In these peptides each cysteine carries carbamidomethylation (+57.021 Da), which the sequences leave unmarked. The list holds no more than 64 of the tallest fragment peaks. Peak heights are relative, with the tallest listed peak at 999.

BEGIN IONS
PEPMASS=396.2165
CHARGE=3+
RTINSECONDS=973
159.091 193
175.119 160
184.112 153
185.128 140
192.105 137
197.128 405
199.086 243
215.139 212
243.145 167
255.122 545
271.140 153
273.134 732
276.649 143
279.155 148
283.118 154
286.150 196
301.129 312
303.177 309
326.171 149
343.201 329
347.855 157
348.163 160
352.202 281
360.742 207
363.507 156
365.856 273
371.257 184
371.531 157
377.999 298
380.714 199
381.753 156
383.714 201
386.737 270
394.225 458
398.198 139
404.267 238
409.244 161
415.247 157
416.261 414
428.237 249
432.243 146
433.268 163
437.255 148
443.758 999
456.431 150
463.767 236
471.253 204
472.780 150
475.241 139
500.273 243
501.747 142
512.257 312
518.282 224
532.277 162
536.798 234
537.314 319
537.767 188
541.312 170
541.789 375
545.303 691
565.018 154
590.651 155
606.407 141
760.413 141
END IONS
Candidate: NWVK(+114.04)ELQR
Estimated confidence: almost certain
Molecular formula: C52H83N17O15
Mass error: +1.9 ppm
Cleavages seen: 7 of 7
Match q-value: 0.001
Order taken from the database: none
Fragment annotation: 159.091 is imm W; 175.119 is y(1); 273.134 is a(2); 283.118 is b(2)-H2O; 286.150 is y(2)-NH3; 301.129 is b(2); 303.177 is y(2); 394.225 is y(5)++; 416.261 is y(3); 443.758 is y(6)++; 471.253 is VK(+114.04)E internal; 536.798 is y(7)++; 545.303 is y(4)

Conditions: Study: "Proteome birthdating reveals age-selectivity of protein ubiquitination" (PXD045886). Organism: Homo sapiens. Sample conditions: treatment: vehicle (DMSO). The peptides result from digestion with trypsin. The instrument in this experiment was Orbitrap Fusion Lumos; ions were fragmented by HCD.